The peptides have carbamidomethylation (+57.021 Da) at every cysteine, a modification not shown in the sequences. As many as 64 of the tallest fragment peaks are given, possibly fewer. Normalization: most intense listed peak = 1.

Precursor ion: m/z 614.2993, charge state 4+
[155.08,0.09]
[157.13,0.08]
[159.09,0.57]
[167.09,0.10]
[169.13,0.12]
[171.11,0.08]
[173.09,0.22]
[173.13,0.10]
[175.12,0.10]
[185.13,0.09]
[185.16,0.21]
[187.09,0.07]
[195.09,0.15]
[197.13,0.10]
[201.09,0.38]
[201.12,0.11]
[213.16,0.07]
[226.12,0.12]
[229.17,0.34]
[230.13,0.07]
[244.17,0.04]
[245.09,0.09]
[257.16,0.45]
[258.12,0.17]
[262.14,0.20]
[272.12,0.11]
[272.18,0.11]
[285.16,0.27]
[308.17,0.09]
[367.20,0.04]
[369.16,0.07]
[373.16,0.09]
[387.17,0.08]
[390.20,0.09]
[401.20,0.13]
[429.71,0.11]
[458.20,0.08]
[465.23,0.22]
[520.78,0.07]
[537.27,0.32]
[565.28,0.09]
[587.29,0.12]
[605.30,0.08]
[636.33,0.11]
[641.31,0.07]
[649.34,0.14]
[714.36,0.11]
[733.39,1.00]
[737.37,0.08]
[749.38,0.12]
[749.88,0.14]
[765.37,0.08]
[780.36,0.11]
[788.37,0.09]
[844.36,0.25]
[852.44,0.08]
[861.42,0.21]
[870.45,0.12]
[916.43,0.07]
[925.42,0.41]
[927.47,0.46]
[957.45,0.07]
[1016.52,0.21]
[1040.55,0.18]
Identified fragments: internal GP (155.08); internal IA-CO (157.13); W immonium (159.09); internal GH-CO (167.09); internal PV-CO (169.13); internal GI (171.11); internal AE-CO (173.09); internal IA (185.13); internal GH (195.09); internal PV (197.13); internal AE (201.09); b3 (226.12); internal AW-CO (230.13); internal PM[Oxidation] (245.09); internal AW (258.12); y2 (262.14); internal AEA (272.12); internal LGH (308.17); y6²⁺ (367.20); internal EAW-H2O (369.16); internal EAW (387.17); y3 (390.20); internal AEAW (458.20); y9²⁺ (520.78); y4 (537.27); internal PVFQD (587.29); y5 (636.33); y11²⁺ (649.34); y6 (733.39); y13²⁺ (749.38); y13²⁺+i (749.88); b9-CH4SO (780.36); b9 (844.36); y7-H2O (852.44); y7 (870.45); y8 (927.47); b10 (957.45); y9 (1040.55)
Proposed peptide: AGPM[Oxidation]NKGDGIAEAWLGHPVFQDK (99%)
PTMs: oxidation on M4 | Formula: C109H164N30O33S | Calculated mass: 2453.1798 Da | Precursor mass error: -4.8 ppm | Share of listed intensity explained: 62% | Backbone bonds with an ion: 12 of 22 | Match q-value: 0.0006 | Residues the ladder does not order: A1-P3, M4-G9, A11-E12, A13-W14, D22-K23

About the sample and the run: Enzymatic digestion was performed using trypsin. Run on Q Exactive.